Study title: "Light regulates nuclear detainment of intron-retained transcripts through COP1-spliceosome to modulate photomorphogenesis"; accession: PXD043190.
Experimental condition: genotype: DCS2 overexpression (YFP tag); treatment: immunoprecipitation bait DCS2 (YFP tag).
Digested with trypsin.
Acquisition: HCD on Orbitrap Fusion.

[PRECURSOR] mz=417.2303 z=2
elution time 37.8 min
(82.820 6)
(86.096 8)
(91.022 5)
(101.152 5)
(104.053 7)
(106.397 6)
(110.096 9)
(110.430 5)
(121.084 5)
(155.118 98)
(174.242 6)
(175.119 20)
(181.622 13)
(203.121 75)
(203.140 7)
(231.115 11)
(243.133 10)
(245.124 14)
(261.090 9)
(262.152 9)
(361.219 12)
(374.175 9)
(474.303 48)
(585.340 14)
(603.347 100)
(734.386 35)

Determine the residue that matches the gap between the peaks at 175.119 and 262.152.
Gap: 87.033 | Match: serine (S) | Residue mass: 87.032

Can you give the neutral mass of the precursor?
832.446 Da [(m/z − 1.00728) × 2].

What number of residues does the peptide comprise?
7 amino acid residues.

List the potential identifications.
VMELVSR
ID confidence: 99%

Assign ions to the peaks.
86.096  L/I immonium
104.053  M immonium
175.119  y1
203.121  a2
231.115  b2
243.133  internal EL
245.124  y2-NH3
261.090  internal ME
262.152  y2
361.219  y3
374.175  internal MEL
474.303  y4
585.340  y5-H2O
603.347  y5
734.386  y6

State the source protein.
Exocyst complex component SEC15B (SEC15B, F4JHH5), residues 147 to 153; number of other genes with the same peptide: 2.

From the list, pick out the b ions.
b2.

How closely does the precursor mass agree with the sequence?
By calculation the m/z is 417.2311, which means an error of -1.9 ppm.

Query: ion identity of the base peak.
m/z 603.347: y5, the last 5 residues (ELVSR), charge 1+.